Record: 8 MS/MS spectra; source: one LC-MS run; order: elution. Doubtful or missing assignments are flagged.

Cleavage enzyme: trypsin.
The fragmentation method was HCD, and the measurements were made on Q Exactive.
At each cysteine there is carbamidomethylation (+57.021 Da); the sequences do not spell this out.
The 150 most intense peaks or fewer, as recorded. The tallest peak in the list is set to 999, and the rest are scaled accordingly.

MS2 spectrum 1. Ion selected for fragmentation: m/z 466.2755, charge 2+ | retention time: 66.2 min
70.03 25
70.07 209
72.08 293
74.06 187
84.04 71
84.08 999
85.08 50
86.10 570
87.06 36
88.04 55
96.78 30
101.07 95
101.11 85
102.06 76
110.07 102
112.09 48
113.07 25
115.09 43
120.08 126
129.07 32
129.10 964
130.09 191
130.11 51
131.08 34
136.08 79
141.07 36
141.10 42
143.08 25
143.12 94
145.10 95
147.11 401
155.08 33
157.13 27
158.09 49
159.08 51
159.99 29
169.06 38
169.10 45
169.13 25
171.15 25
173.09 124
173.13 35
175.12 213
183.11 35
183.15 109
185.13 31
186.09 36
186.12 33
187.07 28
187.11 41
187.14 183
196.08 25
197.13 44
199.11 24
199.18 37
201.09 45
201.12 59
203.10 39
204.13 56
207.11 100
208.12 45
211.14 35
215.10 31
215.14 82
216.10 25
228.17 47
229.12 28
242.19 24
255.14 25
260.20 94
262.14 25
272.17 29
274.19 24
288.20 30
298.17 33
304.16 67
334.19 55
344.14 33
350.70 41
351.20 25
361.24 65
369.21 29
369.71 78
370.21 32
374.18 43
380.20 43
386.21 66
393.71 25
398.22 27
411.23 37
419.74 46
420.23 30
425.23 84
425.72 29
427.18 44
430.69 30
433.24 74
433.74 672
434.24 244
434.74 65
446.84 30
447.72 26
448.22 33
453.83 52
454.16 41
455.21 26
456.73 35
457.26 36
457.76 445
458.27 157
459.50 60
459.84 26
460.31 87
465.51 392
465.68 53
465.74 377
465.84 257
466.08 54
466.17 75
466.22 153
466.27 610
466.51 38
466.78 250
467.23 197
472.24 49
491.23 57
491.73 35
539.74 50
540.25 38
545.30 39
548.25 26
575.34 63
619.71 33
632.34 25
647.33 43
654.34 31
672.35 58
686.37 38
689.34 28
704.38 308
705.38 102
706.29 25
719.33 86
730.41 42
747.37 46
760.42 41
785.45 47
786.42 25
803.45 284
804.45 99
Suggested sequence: TELQSLIK [0.75]; or none of these [0.25]
Marked peaks: [(74.06, "a1"), (84.04, "imm. E-H2O"), (84.08, "imm. K-NH3"), (85.08, "imm. K-NH3 isotope"), (86.10, "imm. L/I"), (101.07, "imm. Q"), (101.11, "imm. K"), (102.06, "imm. E"), (129.10, "y1-H2O"), (130.09, "y1-NH3"), (130.11, "y1-H2O isotope"), (147.11, "y1"), (203.10, "a2"), (242.19, "y2-H2O"), (260.20, "y2"), (455.21, "b4-NH3"), (457.76, "parent-NH3++"), (458.27, "parent-NH3++ isotope"), (460.31, "y4"), (466.27, "parent++"), (472.24, "b4"), (654.34, "b6-H2O"), (672.35, "b6")]

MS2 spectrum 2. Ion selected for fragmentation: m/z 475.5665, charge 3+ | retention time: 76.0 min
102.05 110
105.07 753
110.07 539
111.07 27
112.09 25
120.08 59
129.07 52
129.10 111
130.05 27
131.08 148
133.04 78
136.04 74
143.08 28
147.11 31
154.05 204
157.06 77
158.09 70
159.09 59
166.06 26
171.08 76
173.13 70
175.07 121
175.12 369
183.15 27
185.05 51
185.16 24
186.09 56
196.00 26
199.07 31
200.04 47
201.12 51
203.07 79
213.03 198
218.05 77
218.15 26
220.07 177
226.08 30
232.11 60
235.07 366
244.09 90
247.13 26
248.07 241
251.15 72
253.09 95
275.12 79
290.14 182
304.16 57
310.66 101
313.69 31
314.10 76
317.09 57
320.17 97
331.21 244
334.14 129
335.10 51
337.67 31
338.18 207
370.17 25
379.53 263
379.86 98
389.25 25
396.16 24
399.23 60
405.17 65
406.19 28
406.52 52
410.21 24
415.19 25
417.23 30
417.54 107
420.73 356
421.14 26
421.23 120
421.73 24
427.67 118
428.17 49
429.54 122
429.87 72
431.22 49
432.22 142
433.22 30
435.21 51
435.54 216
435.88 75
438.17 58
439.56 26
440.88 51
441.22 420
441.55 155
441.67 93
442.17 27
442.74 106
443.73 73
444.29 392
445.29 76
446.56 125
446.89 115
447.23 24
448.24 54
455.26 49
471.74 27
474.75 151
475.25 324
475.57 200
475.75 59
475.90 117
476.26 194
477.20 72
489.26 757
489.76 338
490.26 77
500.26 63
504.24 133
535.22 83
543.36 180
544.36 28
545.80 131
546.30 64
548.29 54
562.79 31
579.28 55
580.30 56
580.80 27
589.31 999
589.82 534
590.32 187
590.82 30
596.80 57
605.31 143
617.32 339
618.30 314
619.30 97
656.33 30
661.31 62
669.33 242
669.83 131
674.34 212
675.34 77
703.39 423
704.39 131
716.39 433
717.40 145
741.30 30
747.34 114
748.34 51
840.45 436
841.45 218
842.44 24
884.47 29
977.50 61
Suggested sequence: SCSIHHCVLGVR [0.99]
Intensity explained: 45%
Marked peaks: [(110.07, "imm. H"), (111.07, "imm. H isotope"), (112.09, "imm. R-NH3"), (133.04, "imm. C(cam)"), (158.09, "y1-NH3"), (175.12, "y1"), (220.07, "a2"), (248.07, "b2"), (317.09, "b3-H2O"), (320.17, "internal SIH-H2O"), (331.21, "y3"), (335.10, "b3"), (338.18, "internal SIH"), (420.73, "y7++"), (441.67, "b7++"), (442.17, "b7++ isotope"), (444.29, "y4"), (445.29, "y4 isotope"), (446.56, "y11+++"), (446.89, "y11+++ isotope"), (475.57, "parent+++"), (475.90, "parent+++ isotope"), (489.26, "y8++"), (489.76, "y8++ isotope"), (490.26, "y8++ 2nd isotope"), (543.36, "y5"), (544.36, "y5 isotope"), (545.80, "y9++"), (589.31, "y10++"), (589.82, "y10++ isotope"), (590.32, "y10++ 2nd isotope"), (590.82, "y10++ 3rd isotope"), (669.33, "y11++"), (669.83, "y11++ isotope"), (703.39, "y6"), (704.39, "y6 isotope"), (840.45, "y7"), (841.45, "y7 isotope"), (842.44, "y7 2nd isotope"), (977.50, "y8")]
Probably co-isolated: SM[Oxidation]VLVDDR (2+, m/z 475.74): b2 235.07, y2 290.14, b3 334.14, y3 405.17, b4 447.23, y4 504.24, b5 546.30, y5 617.32, y6 716.39

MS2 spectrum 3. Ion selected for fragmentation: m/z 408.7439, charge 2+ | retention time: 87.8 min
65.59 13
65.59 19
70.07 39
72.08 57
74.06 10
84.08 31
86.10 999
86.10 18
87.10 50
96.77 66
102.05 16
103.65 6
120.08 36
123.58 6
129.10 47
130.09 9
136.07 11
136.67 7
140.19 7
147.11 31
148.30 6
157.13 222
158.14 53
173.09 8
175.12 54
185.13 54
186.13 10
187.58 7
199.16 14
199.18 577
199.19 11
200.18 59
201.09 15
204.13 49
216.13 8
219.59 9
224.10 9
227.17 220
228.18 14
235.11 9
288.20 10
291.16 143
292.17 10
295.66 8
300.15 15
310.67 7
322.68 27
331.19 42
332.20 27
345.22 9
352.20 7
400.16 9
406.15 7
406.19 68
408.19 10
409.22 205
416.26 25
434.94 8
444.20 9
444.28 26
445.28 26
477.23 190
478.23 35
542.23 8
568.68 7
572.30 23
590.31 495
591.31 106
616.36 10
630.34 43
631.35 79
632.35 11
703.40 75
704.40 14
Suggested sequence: LLIADSGK [0.99]
Intensity explained: 77%
Marked peaks: [(84.08, "imm. K-NH3"), (86.10, "imm. L/I"), (87.10, "imm. L/I isotope"), (129.10, "y1-H2O"), (130.09, "y1-NH3"), (147.11, "y1"), (157.13, "internal IA-CO"), (158.14, "internal IA-CO isotope"), (185.13, "internal IA"), (186.13, "internal IA isotope"), (199.18, "a2"), (200.18, "a2 isotope"), (204.13, "y2"), (227.17, "b2"), (228.18, "b2 isotope"), (291.16, "y3"), (292.17, "y3 isotope"), (295.66, "y6++"), (300.15, "internal IAD"), (352.20, "y7++"), (406.19, "y4"), (477.23, "y5"), (478.23, "y5 isotope"), (572.30, "y6-H2O"), (590.31, "y6"), (591.31, "y6 isotope"), (703.40, "y7"), (704.40, "y7 isotope")]

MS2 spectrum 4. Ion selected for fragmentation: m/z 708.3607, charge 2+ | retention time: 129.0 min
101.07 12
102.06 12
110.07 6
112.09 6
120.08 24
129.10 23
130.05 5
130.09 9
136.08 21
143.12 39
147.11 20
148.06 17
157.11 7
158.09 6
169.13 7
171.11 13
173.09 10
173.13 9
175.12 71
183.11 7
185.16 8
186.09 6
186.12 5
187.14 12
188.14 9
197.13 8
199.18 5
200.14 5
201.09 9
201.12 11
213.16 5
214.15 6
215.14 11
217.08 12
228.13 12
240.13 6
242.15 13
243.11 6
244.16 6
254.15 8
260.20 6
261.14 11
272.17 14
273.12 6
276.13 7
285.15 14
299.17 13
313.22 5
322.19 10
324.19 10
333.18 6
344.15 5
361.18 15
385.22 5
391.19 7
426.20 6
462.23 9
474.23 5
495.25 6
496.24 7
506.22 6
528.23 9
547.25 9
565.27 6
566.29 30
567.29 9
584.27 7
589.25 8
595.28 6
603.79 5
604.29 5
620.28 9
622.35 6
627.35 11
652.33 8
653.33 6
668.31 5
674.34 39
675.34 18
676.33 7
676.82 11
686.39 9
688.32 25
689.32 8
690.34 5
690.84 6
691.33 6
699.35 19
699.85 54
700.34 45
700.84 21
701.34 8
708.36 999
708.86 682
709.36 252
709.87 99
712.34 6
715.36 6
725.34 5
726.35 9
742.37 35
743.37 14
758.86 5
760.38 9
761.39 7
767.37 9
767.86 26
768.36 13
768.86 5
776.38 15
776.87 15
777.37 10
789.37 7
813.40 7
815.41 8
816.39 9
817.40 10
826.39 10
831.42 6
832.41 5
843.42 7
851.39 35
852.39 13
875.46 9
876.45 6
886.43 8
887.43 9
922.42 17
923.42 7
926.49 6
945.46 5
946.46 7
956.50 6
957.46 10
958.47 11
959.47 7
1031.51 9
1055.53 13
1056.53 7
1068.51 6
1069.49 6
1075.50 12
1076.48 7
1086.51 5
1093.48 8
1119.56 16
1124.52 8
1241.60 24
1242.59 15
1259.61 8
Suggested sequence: RVEIEDALEADR [0.99]
Intensity explained: 66%
Marked peaks: [(102.06, "imm. E"), (112.09, "imm. R-NH3"), (157.11, "y1-H2O"), (158.09, "y1-NH3"), (175.12, "y1"), (273.12, "y2-NH3"), (344.15, "y3-NH3"), (361.18, "y3"), (385.22, "b3"), (627.35, "b5"), (674.34, "y6"), (675.34, "y6 isotope"), (699.35, "parent-H2O++"), (699.85, "parent-NH3++"), (700.34, "parent-NH3++ isotope"), (700.84, "parent-NH3++ 2nd isotope"), (701.34, "parent-NH3++ 3rd isotope"), (708.36, "parent++"), (708.86, "parent++ isotope"), (709.36, "parent++ 2nd isotope"), (725.34, "b6-NH3"), (742.37, "b6"), (743.37, "b6 isotope"), (789.37, "y7"), (813.40, "b7"), (926.49, "b8"), (1031.51, "y9"), (1055.53, "b9"), (1241.60, "b11"), (1242.59, "b11 isotope"), (1259.61, "y11")]

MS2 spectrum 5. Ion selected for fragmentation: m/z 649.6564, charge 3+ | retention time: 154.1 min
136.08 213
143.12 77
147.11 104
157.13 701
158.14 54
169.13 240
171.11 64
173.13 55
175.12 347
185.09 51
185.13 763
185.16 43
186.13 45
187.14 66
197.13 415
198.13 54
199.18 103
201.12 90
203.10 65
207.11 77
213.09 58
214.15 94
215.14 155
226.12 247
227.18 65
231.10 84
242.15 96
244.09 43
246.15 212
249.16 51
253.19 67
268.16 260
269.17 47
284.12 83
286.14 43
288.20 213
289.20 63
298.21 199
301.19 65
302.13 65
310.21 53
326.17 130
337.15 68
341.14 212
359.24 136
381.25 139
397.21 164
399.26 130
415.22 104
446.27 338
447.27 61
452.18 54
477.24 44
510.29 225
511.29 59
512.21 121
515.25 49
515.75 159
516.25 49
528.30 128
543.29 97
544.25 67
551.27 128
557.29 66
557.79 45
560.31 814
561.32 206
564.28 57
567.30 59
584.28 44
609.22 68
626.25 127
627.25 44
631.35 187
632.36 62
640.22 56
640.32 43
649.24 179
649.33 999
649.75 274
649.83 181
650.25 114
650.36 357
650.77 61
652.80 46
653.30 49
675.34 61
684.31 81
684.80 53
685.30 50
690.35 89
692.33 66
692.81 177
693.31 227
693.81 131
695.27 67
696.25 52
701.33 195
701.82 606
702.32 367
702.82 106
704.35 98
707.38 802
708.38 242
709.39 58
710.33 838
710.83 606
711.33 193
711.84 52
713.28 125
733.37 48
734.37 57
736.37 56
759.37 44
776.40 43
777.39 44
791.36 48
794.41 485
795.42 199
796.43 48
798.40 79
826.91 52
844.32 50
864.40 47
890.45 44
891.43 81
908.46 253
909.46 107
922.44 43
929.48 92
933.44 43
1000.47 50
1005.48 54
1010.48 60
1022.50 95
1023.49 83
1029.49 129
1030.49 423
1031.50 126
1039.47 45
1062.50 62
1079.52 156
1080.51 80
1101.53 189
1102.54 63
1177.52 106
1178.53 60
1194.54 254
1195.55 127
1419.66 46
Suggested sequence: ALLTEPQDGNNSFNSLAR [0.99]
Intensity explained: 59%
Marked peaks: [(157.13, "a2"), (158.14, "a2 isotope"), (173.13, "internal SL-CO"), (175.12, "y1"), (185.13, "b2"), (186.13, "b2 isotope"), (187.14, "internal LT-CO"), (197.13, "internal LT-H2O"), (199.18, "internal LL-CO"), (201.12, "internal SL"), (203.10, "internal TE-CO"), (213.09, "internal TE-H2O"), (215.14, "internal LT"), (226.12, "internal PQ"), (227.18, "internal LL"), (231.10, "internal TE"), (244.09, "internal QD"), (246.15, "y2"), (298.21, "b3"), (341.14, "internal PQD"), (359.24, "y3"), (381.25, "b4-H2O"), (399.26, "b4"), (446.27, "y4"), (447.27, "y4 isotope"), (510.29, "b5-H2O"), (511.29, "b5-H2O isotope"), (512.21, "internal PQDGN"), (528.30, "b5"), (543.29, "y5-NH3"), (560.31, "y5"), (561.32, "y5 isotope"), (626.25, "internal PQDGNN"), (627.25, "internal PQDGNN isotope"), (652.80, "y12-H2O++"), (653.30, "y12-NH3++"), (690.35, "y6-NH3"), (701.33, "y13-H2O++"), (701.82, "y13-NH3++"), (702.32, "y13-NH3++ isotope"), (702.82, "y13-NH3++ 2nd isotope"), (707.38, "y6"), (708.38, "y6 isotope"), (710.33, "y13++"), (710.83, "y13++ isotope"), (711.33, "y13++ 2nd isotope"), (711.84, "y13++ 3rd isotope"), (776.40, "y7-H2O"), (777.39, "y7-NH3"), (794.41, "y7"), (795.42, "y7 isotope"), (890.45, "y8-H2O"), (891.43, "y8-NH3"), (908.46, "y8"), (909.46, "y8 isotope"), (1005.48, "y9-NH3"), (1022.50, "y9"), (1062.50, "y10-NH3"), (1079.52, "y10"), (1177.52, "y11-NH3"), (1178.53, "y11-NH3 isotope"), (1194.54, "y11"), (1195.55, "y11 isotope"), (1419.66, "y13")]

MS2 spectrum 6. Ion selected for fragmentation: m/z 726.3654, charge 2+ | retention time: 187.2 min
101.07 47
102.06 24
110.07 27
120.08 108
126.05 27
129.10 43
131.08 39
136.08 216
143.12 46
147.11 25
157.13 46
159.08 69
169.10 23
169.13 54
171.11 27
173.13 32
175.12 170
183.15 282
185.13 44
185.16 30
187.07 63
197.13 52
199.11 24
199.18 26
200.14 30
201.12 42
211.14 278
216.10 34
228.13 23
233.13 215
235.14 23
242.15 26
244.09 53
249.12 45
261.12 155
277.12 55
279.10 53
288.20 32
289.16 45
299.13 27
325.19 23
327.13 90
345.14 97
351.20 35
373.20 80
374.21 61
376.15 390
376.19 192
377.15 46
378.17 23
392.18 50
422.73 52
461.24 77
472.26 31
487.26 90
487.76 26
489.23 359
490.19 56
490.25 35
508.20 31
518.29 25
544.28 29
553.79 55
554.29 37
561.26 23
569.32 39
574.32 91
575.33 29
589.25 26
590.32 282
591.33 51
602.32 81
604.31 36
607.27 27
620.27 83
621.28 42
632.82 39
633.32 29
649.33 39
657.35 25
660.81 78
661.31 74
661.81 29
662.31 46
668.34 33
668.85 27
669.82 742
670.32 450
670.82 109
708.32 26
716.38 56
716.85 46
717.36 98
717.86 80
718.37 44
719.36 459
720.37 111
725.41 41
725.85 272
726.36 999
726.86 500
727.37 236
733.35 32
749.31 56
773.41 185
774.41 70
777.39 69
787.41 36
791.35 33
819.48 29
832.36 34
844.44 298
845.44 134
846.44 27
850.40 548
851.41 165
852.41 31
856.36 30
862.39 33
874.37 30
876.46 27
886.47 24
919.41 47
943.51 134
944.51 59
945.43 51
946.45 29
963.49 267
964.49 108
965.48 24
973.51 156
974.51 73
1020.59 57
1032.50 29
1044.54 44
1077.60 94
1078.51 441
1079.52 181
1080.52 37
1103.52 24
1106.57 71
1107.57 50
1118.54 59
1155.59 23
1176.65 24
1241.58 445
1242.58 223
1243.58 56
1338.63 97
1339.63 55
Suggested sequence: LPYDLMETISNR [0.99]
Intensity explained: 67%
Marked peaks: [(102.06, "imm. E"), (136.08, "imm. Y"), (173.13, "internal IS-CO"), (175.12, "y1"), (183.15, "a2"), (201.12, "internal IS"), (211.14, "b2"), (233.13, "internal PY-CO"), (261.12, "internal PY"), (279.10, "internal YD"), (289.16, "y2"), (376.15, "internal PYD"), (376.19, "y3"), (377.15, "internal PYD isotope"), (392.18, "internal YDL"), (461.24, "a4"), (489.23, "b4"), (574.32, "a5"), (575.33, "a5 isotope"), (590.32, "y5"), (591.33, "y5 isotope"), (602.32, "b5"), (620.27, "internal PYDLM"), (660.81, "y11-H2O++"), (661.31, "y11-H2O++ isotope"), (661.81, "y11-H2O++ 2nd isotope"), (669.82, "y11++"), (670.32, "y11++ isotope"), (670.82, "y11++ 2nd isotope"), (717.36, "parent-H2O++"), (717.86, "parent-H2O++ isotope"), (719.36, "y6"), (720.37, "y6 isotope"), (726.36, "parent++"), (726.86, "parent++ isotope"), (727.37, "parent++ 2nd isotope"), (733.35, "b6"), (749.31, "internal PYDLME"), (850.40, "y7"), (851.41, "y7 isotope"), (852.41, "y7 2nd isotope"), (862.39, "b7"), (945.43, "b8-H2O"), (963.49, "y8"), (964.49, "y8 isotope"), (1078.51, "y9"), (1079.52, "y9 isotope"), (1080.52, "y9 2nd isotope"), (1241.58, "y10"), (1242.58, "y10 isotope"), (1243.58, "y10 2nd isotope"), (1338.63, "y11"), (1339.63, "y11 isotope")]

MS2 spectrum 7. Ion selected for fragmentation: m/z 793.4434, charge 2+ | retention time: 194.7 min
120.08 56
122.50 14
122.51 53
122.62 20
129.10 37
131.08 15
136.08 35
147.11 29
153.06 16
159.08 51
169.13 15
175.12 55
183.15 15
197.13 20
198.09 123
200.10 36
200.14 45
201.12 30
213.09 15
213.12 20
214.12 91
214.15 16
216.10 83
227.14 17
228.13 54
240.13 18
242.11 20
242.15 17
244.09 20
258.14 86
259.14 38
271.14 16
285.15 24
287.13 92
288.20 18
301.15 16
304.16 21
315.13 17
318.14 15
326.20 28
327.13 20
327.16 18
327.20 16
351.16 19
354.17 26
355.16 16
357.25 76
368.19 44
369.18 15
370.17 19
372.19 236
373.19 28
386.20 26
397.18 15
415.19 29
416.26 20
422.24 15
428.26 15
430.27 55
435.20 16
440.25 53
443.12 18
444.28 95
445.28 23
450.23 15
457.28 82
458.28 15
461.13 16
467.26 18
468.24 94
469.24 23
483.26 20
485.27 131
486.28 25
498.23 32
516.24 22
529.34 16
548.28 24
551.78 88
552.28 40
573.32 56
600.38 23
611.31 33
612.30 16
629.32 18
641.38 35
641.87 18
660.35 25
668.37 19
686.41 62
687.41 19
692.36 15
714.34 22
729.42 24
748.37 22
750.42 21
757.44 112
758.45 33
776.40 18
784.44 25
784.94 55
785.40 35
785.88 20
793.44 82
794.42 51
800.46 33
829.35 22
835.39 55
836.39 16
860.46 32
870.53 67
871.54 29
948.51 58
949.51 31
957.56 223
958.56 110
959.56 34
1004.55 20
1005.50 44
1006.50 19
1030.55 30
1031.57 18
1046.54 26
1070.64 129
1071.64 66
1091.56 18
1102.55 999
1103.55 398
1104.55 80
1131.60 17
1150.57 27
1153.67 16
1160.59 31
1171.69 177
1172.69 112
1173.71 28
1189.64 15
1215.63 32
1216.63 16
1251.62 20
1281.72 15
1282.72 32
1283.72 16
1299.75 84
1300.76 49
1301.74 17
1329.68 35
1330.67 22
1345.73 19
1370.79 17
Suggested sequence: GSAAQTLSLALESPLK [0.99]
Intensity explained: 33%
Marked peaks: [(129.10, "y1-H2O"), (147.11, "y1"), (198.09, "b3-H2O"), (216.10, "b3"), (259.14, "a4"), (271.14, "internal AAQ"), (287.13, "b4"), (301.15, "internal AQT"), (357.25, "y3"), (397.18, "b5-H2O"), (415.19, "b5"), (444.28, "y4"), (445.28, "y4 isotope"), (498.23, "b6-H2O"), (516.24, "b6"), (573.32, "y5"), (611.31, "b7-H2O"), (629.32, "b7"), (641.38, "y12-H2O++"), (641.87, "y12-H2O++ isotope"), (686.41, "y6"), (687.41, "y6 isotope"), (757.44, "y7"), (758.45, "y7 isotope"), (784.44, "parent-H2O++"), (793.44, "parent++"), (870.53, "y8"), (871.54, "y8 isotope"), (957.56, "y9"), (958.56, "y9 isotope"), (959.56, "y9 2nd isotope"), (1070.64, "y10"), (1071.64, "y10 isotope"), (1153.67, "y11-H2O"), (1171.69, "y11"), (1172.69, "y11 isotope"), (1173.71, "y11 2nd isotope"), (1282.72, "y12-NH3"), (1283.72, "y12-NH3 isotope"), (1299.75, "y12"), (1300.76, "y12 isotope"), (1370.79, "y13")]
Probably co-isolated: SAVNIPGLSAEIMER (2+, m/z 793.91): b2 159.08, y1 175.12, b3 258.14, y2 304.16, b4 372.19, y3 435.20, b5 485.27, y4 548.28, y7 835.39, y9 1005.50, y10 1102.55, y11 1215.63, y12 1329.68

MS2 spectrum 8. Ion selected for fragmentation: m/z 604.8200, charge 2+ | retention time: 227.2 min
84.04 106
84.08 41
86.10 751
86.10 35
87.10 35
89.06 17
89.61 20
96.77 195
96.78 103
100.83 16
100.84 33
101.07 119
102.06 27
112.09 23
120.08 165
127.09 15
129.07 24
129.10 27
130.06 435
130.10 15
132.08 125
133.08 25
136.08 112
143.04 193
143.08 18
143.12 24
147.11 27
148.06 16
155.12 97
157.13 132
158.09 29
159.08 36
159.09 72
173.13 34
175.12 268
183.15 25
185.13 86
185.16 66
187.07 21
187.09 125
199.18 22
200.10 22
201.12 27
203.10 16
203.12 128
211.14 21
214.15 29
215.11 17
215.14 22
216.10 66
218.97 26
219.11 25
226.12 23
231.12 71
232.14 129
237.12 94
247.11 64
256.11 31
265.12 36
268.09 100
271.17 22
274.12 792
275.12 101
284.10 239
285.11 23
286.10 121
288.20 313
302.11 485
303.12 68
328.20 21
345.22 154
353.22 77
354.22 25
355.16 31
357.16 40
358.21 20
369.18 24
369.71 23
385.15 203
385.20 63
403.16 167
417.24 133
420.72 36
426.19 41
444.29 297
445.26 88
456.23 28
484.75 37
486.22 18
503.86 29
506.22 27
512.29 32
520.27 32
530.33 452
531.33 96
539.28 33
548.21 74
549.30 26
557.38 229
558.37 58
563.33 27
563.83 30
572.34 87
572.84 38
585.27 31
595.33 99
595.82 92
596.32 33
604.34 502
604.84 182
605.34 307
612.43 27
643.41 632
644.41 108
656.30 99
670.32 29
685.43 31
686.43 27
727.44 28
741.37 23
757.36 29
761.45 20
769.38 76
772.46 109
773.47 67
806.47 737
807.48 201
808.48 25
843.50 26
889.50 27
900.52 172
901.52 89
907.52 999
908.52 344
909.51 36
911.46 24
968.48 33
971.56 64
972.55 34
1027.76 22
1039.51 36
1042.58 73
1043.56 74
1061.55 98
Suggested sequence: DWTYILELR [0.99]
Intensity explained: 52%
Marked peaks: [(84.04, "imm. E-H2O"), (86.10, "imm. L/I"), (87.10, "imm. L/I isotope"), (102.06, "imm. E"), (112.09, "imm. R-NH3"), (136.08, "imm. Y"), (158.09, "y1-NH3"), (159.09, "imm. W"), (175.12, "y1"), (237.12, "internal TY-CO"), (247.11, "internal TY-H2O"), (265.12, "internal TY"), (271.17, "y2-NH3"), (274.12, "a2"), (275.12, "a2 isotope"), (284.10, "b2-H2O"), (285.11, "b2-H2O isotope"), (288.20, "y2"), (302.11, "b2"), (303.12, "b2 isotope"), (385.15, "b3-H2O"), (403.16, "b3"), (417.24, "y3"), (445.26, "y7-H2O++"), (530.33, "y4"), (531.33, "y4 isotope"), (548.21, "b4-H2O"), (643.41, "y5"), (644.41, "y5 isotope"), (806.47, "y6"), (807.48, "y6 isotope"), (808.48, "y6 2nd isotope"), (889.50, "y7-H2O"), (907.52, "y7"), (908.52, "y7 isotope")]